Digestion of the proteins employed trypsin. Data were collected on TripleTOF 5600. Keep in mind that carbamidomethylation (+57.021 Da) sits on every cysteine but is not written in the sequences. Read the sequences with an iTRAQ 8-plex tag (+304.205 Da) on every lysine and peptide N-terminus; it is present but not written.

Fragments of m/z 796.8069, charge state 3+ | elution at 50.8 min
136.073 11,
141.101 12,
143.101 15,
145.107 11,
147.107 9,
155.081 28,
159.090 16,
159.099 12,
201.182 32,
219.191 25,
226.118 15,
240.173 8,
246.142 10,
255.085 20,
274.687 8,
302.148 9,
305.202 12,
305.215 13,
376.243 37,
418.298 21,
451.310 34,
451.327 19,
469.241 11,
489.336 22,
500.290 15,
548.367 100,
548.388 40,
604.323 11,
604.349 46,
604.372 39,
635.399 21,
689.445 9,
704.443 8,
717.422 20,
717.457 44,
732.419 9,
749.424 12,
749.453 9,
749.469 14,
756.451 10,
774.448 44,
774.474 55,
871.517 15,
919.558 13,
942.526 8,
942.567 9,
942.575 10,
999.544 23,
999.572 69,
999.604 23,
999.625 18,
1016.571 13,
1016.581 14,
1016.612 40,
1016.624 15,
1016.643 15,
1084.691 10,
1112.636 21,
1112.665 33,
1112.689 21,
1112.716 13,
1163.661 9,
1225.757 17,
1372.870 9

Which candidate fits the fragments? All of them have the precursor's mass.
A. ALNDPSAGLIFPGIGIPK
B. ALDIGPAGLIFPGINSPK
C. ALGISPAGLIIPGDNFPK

ALDIGPAGLIFPGINSPK, listed as B. Tally of matched b and y ions: 5 for A, 18 for B and 5 for C.

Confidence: very strong
Assigned peaks: y1 +K (451.310) | y2 +P (548.367) | y2^2 (274.687) | y3 +S (635.399) | y4 +N (749.453) | y6 +GI (919.558) | y7 +P (1016.612) | y8 +F (1163.661) | b1 +A (376.243) | b2 +L (489.336) | b3 +D (604.372) | b4 +I (717.457) | b5 +G (774.474) | b6 +P (871.517) | b7 +A (942.567) | b8 +G (999.572) | b9 +L (1112.665) | b10 +I (1225.757) | y4-NH3 (732.419) | y7-NH3^2 (500.290) | b5-H2O (756.451) | internal-GP (155.081) | internal-GPA (226.118) | internal-PGINS (469.241) | tag ion (305.215)